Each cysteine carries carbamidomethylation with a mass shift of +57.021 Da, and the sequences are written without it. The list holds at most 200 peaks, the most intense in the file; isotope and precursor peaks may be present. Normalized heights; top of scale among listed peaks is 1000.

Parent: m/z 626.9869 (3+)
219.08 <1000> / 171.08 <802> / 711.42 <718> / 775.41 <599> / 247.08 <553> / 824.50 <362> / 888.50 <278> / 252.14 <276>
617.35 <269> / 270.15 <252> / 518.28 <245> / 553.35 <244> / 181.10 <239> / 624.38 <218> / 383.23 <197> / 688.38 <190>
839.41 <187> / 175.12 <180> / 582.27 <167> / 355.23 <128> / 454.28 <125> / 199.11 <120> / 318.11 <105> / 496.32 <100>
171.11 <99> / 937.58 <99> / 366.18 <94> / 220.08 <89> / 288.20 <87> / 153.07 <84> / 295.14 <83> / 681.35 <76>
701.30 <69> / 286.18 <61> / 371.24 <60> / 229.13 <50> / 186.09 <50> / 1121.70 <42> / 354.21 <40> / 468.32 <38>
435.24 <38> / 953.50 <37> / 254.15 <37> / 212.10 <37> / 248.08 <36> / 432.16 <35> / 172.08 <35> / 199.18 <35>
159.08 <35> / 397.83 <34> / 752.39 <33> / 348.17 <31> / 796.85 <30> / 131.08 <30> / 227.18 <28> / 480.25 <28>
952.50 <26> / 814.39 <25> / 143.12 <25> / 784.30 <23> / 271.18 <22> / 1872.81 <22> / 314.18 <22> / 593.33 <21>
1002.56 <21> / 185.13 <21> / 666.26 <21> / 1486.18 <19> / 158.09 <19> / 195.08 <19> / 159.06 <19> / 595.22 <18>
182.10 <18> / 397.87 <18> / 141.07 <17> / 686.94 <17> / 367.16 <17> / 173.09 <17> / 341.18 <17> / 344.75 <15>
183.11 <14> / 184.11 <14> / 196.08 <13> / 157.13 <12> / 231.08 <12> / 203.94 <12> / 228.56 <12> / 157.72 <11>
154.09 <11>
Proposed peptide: DMANPTALLLSAVM[+15.9949]M[+15.9949]LR - 99%
Formula: C79H139N21O25S3; Monoisotopic mass: 1877.9413 Da; Matched intensity: 52%; Cleavages seen: 13 of 16; Protein: Isocitrate dehydrogenase [NAD] subunit alpha, mitochondrial (Idh3a, Q9D6R2); Location: 300-316; Protein's organism: Mus musculus
Ion assignments:
158.09	y1-NH3
175.12	y1
219.08	a2
220.08	a2 iso1
247.08	b2
248.08	b2 iso1
252.14	internal PTA-H2O
270.15	internal PTA
271.18	y2-NH3
286.18	internal TAL
288.20	y2
318.11	b3
341.18	y5^2+
371.24	y3-CH4SO
383.23	internal PTAL
432.16	b4
435.24	y3
496.32	internal PTALL
518.28	y4-CH4SO
582.27	y4
617.35	y5-CH4SO
681.35	y5
701.30	b7
752.39	y6
775.41	y7-CH4SO
814.39	b8
839.41	y7
888.50	y8-CH4SO
952.50	y8

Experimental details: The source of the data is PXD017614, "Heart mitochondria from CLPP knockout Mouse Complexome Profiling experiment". This sample is of Mus musculus origin. The sample: material: heart mitochondria; extract: digitonin, BN-PAGE gel slices. Cleaved with trypsin. Which instrument? Q Exactive. Note that fragments of known charge are reported as if singly charged.